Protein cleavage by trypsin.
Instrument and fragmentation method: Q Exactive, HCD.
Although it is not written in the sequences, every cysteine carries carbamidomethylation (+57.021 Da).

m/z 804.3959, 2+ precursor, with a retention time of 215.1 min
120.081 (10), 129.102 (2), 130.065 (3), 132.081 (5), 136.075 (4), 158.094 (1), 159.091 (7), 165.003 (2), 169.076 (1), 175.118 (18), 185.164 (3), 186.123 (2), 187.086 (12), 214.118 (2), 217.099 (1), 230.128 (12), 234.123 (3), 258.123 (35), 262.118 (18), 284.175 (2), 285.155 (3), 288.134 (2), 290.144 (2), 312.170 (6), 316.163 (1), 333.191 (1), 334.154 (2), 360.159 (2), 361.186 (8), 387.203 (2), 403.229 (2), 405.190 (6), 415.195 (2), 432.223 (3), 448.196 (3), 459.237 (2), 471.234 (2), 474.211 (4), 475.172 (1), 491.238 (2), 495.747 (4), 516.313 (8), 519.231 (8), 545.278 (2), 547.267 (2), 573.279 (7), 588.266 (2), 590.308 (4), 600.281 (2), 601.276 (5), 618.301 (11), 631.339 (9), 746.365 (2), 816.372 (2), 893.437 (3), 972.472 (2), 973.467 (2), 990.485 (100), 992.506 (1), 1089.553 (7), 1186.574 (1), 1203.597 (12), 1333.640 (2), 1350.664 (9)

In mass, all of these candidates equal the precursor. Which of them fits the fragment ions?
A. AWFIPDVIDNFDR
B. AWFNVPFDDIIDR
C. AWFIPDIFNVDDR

Choose B, AWFNVPFDDIIDR.

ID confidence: very strong, 99%
Peak identities: y1 at 175.12 | y2 at 290.14 | y3 at 403.23 | y4 at 516.31 | y5 at 631.34 | y6 at 746.37 | y7 at 893.44 | y8 at 990.49 | y8++ at 495.75 | y9 at 1089.55 | y9++ at 545.28 | y10 at 1203.60 | y11 at 1350.66 | b2 at 258.12 | b3 at 405.19 | b4 at 519.23 | b5 at 618.30 | y1-NH3 at 158.09 | y8-H2O at 972.47 | y8-NH3 at 973.47 | y10-NH3 at 1186.57 | y11-NH3 at 1333.64 | b5-NH3 at 601.28 | a2 at 230.13 | a4 at 491.24 | a5 at 590.31 | internal-NV-CO at 186.12 | internal-NV at 214.12 | internal-FN-CO at 234.12 | internal-FN at 262.12 | internal-WF at 334.15 | internal-FNV at 361.19 | internal-WFN at 448.20 | internal-WFNV at 547.27 | internal-PFDDI at 588.27 | imm. F at 120.08 | imm. W at 159.09